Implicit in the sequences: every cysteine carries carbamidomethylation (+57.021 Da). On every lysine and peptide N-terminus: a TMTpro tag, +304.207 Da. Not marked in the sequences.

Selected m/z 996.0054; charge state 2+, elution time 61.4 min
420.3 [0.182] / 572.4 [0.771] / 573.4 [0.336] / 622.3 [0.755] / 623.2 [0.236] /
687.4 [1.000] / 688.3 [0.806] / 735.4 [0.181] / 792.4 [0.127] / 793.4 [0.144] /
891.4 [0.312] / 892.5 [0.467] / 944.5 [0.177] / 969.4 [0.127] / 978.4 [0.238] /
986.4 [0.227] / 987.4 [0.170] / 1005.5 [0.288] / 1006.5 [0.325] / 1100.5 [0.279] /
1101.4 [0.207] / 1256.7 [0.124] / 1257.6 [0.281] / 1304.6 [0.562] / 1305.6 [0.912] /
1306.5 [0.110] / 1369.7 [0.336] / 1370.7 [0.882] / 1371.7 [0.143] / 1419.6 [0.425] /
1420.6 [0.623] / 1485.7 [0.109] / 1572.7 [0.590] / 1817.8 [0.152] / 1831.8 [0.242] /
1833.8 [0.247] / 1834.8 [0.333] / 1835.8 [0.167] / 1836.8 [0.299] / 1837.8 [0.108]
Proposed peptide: DSDLGVNPSN(+0.98)DGNIIR
ID confidence: 99%
Other contenders: n/a
PTMs: deamidation on N10; Theoretical neutral mass: 1989.9928 Da; Intensity explained: 50%; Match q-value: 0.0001; Protein match: Ribosome-recycling factor (frr, A0A291QH91)
Fragment matches: 420.3 [b1] | 572.4 [y5] | 573.4 [y5 13C] | 622.3 [b3] | 623.2 [b3 13C] | 687.4 [y6] | 735.4 [b4] | 792.4 [b5] | 891.4 [b6] | 969.4 [y9-NH3] | 986.4 [y9] | 1005.5 [b7] | 1100.5 [y10] | 1101.4 [y10 13C] | 1256.7 [y12] | 1304.6 [b10] | 1369.7 [y13] | 1419.6 [b11] | 1572.7 [b13-H2O]

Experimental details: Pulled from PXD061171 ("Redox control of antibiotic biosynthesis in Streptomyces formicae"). Taxon: Streptomyces formicae. Sample details: material: whole-cell biomass; medium: SFM agar; time: 5 days growth. Digestion: trypsin. Instrument: Orbitrap Eclipse; fragmentation: CID. MS2 resolution: low (0.5 m/z tolerance).